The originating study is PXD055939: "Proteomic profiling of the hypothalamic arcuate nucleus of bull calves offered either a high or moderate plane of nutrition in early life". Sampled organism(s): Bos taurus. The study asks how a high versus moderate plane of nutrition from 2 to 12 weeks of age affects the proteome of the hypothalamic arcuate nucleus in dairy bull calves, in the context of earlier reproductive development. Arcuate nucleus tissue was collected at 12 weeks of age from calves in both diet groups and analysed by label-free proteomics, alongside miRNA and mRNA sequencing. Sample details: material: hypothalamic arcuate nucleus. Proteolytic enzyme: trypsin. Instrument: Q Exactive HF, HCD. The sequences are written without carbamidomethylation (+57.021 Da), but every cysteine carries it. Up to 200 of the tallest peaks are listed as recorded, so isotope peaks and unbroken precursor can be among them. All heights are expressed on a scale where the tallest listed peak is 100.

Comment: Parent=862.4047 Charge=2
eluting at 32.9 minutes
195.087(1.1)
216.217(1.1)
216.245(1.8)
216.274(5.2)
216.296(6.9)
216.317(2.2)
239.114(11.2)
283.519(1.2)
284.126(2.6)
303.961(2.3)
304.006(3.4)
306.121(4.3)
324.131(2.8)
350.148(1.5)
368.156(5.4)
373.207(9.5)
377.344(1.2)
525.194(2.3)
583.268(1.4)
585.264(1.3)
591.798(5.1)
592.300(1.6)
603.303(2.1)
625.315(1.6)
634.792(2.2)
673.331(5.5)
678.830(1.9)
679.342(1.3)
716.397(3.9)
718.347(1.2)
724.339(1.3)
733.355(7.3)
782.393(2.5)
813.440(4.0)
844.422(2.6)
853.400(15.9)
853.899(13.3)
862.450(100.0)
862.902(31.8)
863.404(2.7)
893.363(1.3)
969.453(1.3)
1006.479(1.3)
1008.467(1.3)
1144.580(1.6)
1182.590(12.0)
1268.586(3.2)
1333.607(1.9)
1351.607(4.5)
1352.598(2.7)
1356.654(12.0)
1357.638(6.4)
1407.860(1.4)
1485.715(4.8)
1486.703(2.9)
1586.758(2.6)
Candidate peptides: {"HTEPN(deam)ETTPLTEPEK": 0.98}
Modifications: deamidation on N5
Share of listed intensity explained: 29%
From protein: Neural cell adhesion molecule 1 (NCAM1, P31836)
Organism: Bos taurus
Precursor neutral mass: 1722.795 Da
Matched peaks:
239.114: b2+
350.148: b3-H2O+
368.156: b3+
373.207: y3+
603.303: y5+
678.830: y12++
716.397: y6+
813.440: y7+
853.400: precursor-H2O++
853.899: precursor-H2O++ M+1
893.363: b8-H2O+
1144.580: y10+
1333.607: b12-H2O+
1351.607: b12+
1356.654: y12+
1485.715: y13+
1586.758: y14+